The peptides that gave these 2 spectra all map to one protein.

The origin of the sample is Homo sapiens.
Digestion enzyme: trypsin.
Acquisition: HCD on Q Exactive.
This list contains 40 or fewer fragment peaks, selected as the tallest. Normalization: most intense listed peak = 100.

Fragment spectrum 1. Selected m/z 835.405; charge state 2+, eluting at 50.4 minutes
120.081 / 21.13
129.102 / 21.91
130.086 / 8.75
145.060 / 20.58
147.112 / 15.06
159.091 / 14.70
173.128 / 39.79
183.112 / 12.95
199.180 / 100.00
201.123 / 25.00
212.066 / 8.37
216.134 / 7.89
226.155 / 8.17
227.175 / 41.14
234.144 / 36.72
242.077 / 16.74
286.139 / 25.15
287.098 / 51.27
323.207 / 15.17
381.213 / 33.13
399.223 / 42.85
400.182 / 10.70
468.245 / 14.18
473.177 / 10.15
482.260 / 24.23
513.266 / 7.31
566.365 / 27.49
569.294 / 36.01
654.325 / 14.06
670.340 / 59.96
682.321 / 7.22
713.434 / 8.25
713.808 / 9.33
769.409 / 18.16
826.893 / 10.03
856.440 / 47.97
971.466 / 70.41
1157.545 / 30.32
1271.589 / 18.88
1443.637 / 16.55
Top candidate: LLD(cam)NWDSVTSTFSK (90%)
Peak annotations:
120.081 / 21.13 imm F
129.102 / 21.91 y1-H2O
130.086 / 8.75 y1-NH3
145.060 / 20.58 ?
147.112 / 15.06 y1
159.091 / 14.70 imm W
173.128 / 39.79 int. VT-CO
183.112 / 12.95 int. VT-H2O
199.180 / 100.00 a2
201.123 / 25.00 int. VT
212.066 / 8.37 ?
216.134 / 7.89 y2-H2O
226.155 / 8.17 ?
227.175 / 41.14 b2
234.144 / 36.72 y2
242.077 / 16.74 ?
286.139 / 25.15 int. LD(cam)
287.098 / 51.27 int. D(cam)N
323.207 / 15.17 ?
381.213 / 33.13 y3
399.223 / 42.85 b3
400.182 / 10.70 int. LD(cam)N
468.245 / 14.18 ?
473.177 / 10.15 int. D(cam)NW
482.260 / 24.23 y4
513.266 / 7.31 b4
566.365 / 27.49 ?
569.294 / 36.01 y5
654.325 / 14.06 ?
670.340 / 59.96 y6
682.321 / 7.22 b5-NH3
713.434 / 8.25 ?
713.808 / 9.33 y12-NH3^2+
769.409 / 18.16 y7
826.893 / 10.03 p-NH3^2+
856.440 / 47.97 y8
971.466 / 70.41 y9
1157.545 / 30.32 y10
1271.589 / 18.88 y11
1443.637 / 16.55 y12

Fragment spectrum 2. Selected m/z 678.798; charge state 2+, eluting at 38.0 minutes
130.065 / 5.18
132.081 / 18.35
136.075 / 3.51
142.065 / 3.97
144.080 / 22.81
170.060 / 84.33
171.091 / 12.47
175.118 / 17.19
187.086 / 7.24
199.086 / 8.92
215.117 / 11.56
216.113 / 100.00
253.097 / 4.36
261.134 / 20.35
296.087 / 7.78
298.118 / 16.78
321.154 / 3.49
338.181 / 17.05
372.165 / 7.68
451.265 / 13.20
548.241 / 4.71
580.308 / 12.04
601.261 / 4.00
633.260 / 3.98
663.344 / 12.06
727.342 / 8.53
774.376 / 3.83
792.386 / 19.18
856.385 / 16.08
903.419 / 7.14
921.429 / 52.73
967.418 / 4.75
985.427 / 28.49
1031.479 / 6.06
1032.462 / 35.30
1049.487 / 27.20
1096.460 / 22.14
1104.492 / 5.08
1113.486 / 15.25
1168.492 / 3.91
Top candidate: (cam)-WQEEM(ox)ELYR (90%)
Peak annotations:
130.065 / 5.18 ?
132.081 / 18.35 ?
136.075 / 3.51 imm Y
142.065 / 3.97 ?
144.080 / 22.81 ?
170.060 / 84.33 ?
171.091 / 12.47 ?
175.118 / 17.19 y1
187.086 / 7.24 ?
199.086 / 8.92 ?
215.117 / 11.56 ?
216.113 / 100.00 a1
253.097 / 4.36 ?
261.134 / 20.35 ?
296.087 / 7.78 ?
298.118 / 16.78 ?
321.154 / 3.49 y2-NH3
338.181 / 17.05 y2
372.165 / 7.68 b2
451.265 / 13.20 y3
548.241 / 4.71 y8-H2O^2+
580.308 / 12.04 y4
601.261 / 4.00 ?
633.260 / 3.98 ?
663.344 / 12.06 y5-CH4SO
727.342 / 8.53 y5
774.376 / 3.83 ?
792.386 / 19.18 y6-CH4SO
856.385 / 16.08 y6
903.419 / 7.14 ?
921.429 / 52.73 y7-CH4SO
967.418 / 4.75 y7-H2O
985.427 / 28.49 y7
1031.479 / 6.06 ?
1032.462 / 35.30 ?
1049.487 / 27.20 y8-CH4SO
1096.460 / 22.14 y8-NH3
1104.492 / 5.08 ?
1113.486 / 15.25 y8
1168.492 / 3.91 ?

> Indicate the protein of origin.
Apolipoprotein A-I (APOA1, P02647).

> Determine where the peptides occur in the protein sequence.
LLDNWDSVTSTFSK (70-83), WQEEMELYR (132-140).

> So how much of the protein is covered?
The protein has 267 residues and they cover 23 of them (9%).